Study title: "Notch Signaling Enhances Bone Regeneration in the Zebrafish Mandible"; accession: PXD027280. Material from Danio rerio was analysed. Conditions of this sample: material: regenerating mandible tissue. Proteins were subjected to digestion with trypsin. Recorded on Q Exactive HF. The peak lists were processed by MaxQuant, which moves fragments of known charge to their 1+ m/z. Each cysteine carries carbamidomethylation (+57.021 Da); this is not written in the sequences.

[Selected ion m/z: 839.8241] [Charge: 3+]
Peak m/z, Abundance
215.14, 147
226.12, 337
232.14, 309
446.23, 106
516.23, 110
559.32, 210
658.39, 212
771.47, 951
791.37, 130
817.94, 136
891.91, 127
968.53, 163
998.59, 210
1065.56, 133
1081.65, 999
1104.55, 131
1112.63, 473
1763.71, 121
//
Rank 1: ILVTHGISFLPQVNNILVLVDGR [0.90]
Modifications: none
Monoisotopic mass: 2516.4479 Da
Error: +1.0 ppm
Intensity explained: 76%
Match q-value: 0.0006
Assignments: 1081.65 b10, 771.47 y7, 1112.63 y10, 226.12 int PQ, 232.14 y2, 658.39 y6, 998.59 y9, 559.32 y5, 446.23 y4